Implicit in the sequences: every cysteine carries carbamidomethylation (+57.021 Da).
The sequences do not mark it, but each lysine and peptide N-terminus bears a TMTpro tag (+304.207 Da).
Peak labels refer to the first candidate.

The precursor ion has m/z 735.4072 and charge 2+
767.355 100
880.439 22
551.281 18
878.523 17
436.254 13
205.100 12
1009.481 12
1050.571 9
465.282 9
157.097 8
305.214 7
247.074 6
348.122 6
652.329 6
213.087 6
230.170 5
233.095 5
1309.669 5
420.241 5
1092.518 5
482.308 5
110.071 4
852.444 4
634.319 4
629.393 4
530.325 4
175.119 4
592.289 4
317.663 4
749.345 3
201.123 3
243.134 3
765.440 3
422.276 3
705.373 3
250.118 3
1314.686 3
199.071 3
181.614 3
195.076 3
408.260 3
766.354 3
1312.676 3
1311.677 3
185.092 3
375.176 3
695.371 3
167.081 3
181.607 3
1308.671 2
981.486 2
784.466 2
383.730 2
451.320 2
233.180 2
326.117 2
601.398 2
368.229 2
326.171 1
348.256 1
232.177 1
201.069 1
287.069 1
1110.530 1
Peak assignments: 175.12: y1 +R | 482.31: y4 +PPL | 765.44: y6 +PW | 878.52: y7 +L | 1050.57: y9 +GD | 420.24: b1 +N[Deamidated] | 592.29: b3 +GD | 705.37: b4 +L | 368.23: y3-NH3 | 465.28: y4-NH3 | 305.21: cleaved tag
Match: N[Deamidated]GDLPWPPLR, 99%
Chemical formula: C62[13C]7H105N15[15N]2O18
Precursor mass error: -0.0 ppm
Backbone bonds with an ion: 5 of 9
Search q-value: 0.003
Protein match: Dihydrofolate reductase (DHFR, P00374)
Location: 20-29
Organism: Homo sapiens
Neutral mass: 1468.800 Da

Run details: Taxon: Homo sapiens. The study asks why Merkel cell carcinoma cells are sensitive to PRMT5 inhibition. Cells were treated with a PRMT5 inhibitor for 4, 8 or 12 days and profiled by multiplexed TMT proteomics, alongside CRISPR screening and transcriptome analysis of detained intron splicing. Sample conditions: material: Merkel cell carcinoma cells. For digestion, trypsin was used. These are HCD spectra acquired on Orbitrap Eclipse.